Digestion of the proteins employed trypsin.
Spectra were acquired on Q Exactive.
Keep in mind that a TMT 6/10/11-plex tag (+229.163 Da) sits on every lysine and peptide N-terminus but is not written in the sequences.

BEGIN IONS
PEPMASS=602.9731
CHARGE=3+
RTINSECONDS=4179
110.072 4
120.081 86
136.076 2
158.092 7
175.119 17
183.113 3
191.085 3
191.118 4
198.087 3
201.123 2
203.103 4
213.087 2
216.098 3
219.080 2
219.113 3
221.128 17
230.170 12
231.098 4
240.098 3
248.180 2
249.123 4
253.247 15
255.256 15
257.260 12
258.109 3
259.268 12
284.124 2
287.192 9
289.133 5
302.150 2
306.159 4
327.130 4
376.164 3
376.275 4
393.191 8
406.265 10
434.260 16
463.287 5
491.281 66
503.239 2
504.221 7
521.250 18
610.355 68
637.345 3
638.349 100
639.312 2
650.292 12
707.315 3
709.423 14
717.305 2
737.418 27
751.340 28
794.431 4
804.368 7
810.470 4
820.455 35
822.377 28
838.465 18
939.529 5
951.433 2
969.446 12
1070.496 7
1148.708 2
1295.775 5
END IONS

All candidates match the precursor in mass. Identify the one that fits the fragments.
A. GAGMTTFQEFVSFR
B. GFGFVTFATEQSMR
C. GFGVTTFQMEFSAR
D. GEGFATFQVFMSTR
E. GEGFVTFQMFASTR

B - GFGFVTFATEQSMR.

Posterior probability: 0.99
Annotation:
  638.349 b4
  120.081 F immonium
  610.355 a4
  491.281 b3
  820.455 b6-H2O
  751.340 y6
  822.377 y7
  737.418 b5
  521.250 y4
  838.465 b6
  175.119 y1
  221.128 int TF-CO
  434.260 b2
  709.423 a5
  650.292 y5
  969.446 y8
  230.170 whole tag
  406.265 a2
  287.192 b1
  393.191 y3
  804.368 y7-H2O
  158.092 y1-NH3
  1070.496 y9
  504.221 y4-NH3
  289.133 y2-NH3
  463.287 a3
  306.159 y2
  249.123 int TF
  191.118 int FA-CO
  231.098 int TE
  203.103 int TE-CO
  810.470 a6
  183.113 int VT-H2O
  376.164 y3-NH3
  240.098 int EQ-H2O
  219.113 int FA
  216.098 int QS
  191.085 int SM-CO
  198.087 int QS-H2O
  258.109 int EQ
  951.433 y8-H2O
  503.239 y4-H2O
  201.123 int VT
  219.080 int SM
  213.087 int TE-H2O